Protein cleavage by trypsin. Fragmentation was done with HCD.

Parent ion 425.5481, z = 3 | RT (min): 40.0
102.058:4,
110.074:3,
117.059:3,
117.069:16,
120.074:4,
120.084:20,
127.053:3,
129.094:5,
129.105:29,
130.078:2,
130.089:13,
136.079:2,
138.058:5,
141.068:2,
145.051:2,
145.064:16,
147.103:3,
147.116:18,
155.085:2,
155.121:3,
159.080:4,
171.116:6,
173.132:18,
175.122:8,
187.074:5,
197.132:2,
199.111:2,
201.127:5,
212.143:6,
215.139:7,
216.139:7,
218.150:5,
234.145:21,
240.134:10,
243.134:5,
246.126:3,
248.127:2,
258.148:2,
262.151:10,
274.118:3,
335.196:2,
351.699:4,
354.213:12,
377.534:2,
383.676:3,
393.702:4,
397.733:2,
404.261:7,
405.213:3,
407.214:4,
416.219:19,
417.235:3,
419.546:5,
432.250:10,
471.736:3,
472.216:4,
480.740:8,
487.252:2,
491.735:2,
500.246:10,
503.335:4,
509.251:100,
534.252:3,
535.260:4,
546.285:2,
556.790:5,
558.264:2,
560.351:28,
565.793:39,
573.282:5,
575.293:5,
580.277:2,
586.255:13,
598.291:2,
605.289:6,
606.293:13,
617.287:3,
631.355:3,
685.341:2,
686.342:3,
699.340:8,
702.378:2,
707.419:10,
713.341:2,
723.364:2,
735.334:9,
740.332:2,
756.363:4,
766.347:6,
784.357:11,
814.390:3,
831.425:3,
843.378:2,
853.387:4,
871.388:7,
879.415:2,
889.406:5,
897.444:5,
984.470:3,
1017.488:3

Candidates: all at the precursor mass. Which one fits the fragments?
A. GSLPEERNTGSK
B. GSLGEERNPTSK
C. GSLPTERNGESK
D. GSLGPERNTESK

B fits best. b and y ion matches: 6 for A, 13 for B, 6 for C and 6 for D.

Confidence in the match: high
Annotation: 509.251 is y9^2 | 565.793 is y10^2 | 234.145 is y2 | 416.219 is y7^2 | 240.134 is b3-H2O | 500.246 is y9-H2O^2 | 432.250 is y4 | 480.740 is y8^2 | 419.546 is precursor-H2O^3 | 556.790 is y10-H2O^2 | 407.214 is y7-H2O^2 | 472.216 is internal-GEER | 351.699 is y6^2 | 1017.488 is y9 | 831.425 is y7 | 814.390 is y7-NH3 | 471.736 is y8-H2O^2 | 702.378 is y6 | 258.148 is b3 | 335.196 is y3 | 546.285 is y5 | 377.534 is y10^3